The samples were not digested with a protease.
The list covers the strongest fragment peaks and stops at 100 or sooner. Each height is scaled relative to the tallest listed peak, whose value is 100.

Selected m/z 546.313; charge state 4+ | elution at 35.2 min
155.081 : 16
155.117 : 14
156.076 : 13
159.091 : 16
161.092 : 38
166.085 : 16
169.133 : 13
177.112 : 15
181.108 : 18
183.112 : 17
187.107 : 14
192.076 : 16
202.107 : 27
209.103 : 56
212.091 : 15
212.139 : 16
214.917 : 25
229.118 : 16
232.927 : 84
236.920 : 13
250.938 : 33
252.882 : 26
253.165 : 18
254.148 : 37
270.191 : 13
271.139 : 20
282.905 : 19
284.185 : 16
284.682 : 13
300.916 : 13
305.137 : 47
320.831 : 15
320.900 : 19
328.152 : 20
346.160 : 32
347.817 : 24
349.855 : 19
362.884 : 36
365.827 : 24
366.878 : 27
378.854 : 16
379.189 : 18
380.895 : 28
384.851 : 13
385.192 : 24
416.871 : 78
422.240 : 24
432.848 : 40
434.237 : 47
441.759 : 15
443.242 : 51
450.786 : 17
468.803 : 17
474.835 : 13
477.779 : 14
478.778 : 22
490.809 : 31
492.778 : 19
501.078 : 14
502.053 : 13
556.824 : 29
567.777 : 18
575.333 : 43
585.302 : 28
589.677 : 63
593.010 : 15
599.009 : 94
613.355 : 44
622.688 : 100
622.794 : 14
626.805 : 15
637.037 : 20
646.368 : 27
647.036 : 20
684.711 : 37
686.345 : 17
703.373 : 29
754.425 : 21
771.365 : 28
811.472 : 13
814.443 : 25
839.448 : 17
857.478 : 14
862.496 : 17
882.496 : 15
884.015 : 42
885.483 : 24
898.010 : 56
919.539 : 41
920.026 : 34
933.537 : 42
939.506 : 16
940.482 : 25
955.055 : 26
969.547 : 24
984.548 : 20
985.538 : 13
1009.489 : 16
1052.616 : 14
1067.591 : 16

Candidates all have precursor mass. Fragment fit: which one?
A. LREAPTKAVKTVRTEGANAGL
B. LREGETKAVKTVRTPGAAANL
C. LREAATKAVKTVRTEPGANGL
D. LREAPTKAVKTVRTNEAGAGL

LREGETKAVKTVRTPGAAANL, option B.

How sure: 0.99
Fragment ions:
969.547,y10
270.191,b2
585.302,b5
686.345,b6
814.443,b7
885.483,b8
443.242,b8^2+
984.548,b9
492.778,b9^2+
556.824,b10^2+
862.496,b16^2+
575.333,b16^3+
898.010,b17^2+
599.009,b17^3+
933.537,b18^2+
622.688,b18^3+
646.368,b19^3+
229.118,y2-NH3
253.165,b2-NH3
434.237,b8-H2O^2+
857.478,a8
271.139,internal GAAA